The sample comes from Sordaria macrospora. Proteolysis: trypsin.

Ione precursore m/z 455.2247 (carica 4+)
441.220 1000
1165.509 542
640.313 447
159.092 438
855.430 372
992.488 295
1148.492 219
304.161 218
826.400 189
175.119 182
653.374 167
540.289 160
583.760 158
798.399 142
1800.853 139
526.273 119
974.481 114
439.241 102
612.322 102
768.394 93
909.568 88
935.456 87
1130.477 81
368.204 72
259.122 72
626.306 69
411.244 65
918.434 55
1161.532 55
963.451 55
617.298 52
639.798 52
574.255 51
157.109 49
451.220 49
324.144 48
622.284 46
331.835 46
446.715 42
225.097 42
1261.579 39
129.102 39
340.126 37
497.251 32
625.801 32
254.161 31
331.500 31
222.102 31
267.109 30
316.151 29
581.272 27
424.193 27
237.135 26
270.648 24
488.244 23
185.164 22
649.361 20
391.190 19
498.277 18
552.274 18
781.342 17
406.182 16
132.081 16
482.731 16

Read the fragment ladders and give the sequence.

The precursor at m/z 455.2247, charge 4+, has a neutral mass of 1816.870 Da.

y ions read from the C-terminal end; the starting point is water plus a proton (19.018):
y1 175.119: +156.101 = R
y2 304.161: +129.042 = E
y3 441.220: +137.059 = H
y4 540.289: +99.069 = V
y5 653.374: +113.085 = L/I
y6 768.394: +115.020 = D
y7 855.430: +87.036 = S
y8 992.488: +137.058 = H
From the last y ion to the intact peptide (MH+): 825.39 = a gap, left open

In the b series, reading runs from the N-terminus and begins at a proton (1.007):
b2 254.161: +253.154 = perhaps P + R (order unknown)
b 368.204: +114.043 = perhaps N, or G + G
b 439.241: +71.037 = A
b 526.273: +87.032 = S
b 640.313: +114.040 = N
b 826.400: +186.087 = W
b 963.451: +137.051 = H
b 1165.509: +202.058 = perhaps A + M, or D + S (order unknown)

Together the steps give {253.154}{114.043}ASNWHSDLVHER, with each open stretch written as its mass. Any L could be I.

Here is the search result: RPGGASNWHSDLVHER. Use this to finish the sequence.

- RP: calculated 253.154, observed 253.154
- GG: calculated 114.043, observed 114.043
Peptide mass: 1816.872 Da (calculated).

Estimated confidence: secure, 99%
Explained peaks: 157.109 (y1-18) | 159.092 (Imm-W) | 175.119 (y1) | 225.097 (HS internal) | 237.135 (b2-17) | 254.161 (b2) | 267.109 (HE internal) | 270.648 (y4^2) | 304.161 (y2) | 316.151 (SDL internal) | 324.144 (WH internal) | 331.500 (y8^3) | 340.126 (HSD internal) | 368.204 (b4) | 411.244 (a5) | 424.193 (y3-17) | 439.241 (b5) | 441.220 (y3) | 498.277 (a6) | 526.273 (b6) | 540.289 (y4) | 574.255 (b11-18^2) | 581.272 (y9-17^2) | 612.322 (a7) | 639.798 (b12^2) | 640.313 (b7) | 653.374 (y5) | 768.394 (y6) | 798.399 (a8) | 826.400 (b8) | 855.430 (y7) | 935.456 (a9) | 963.451 (b9) | 974.481 (y8-18) | 992.488 (y8) | 1148.492 (b11-17) | 1161.532 (y9-17) | 1165.509 (b11) | 1261.579 (b12-17)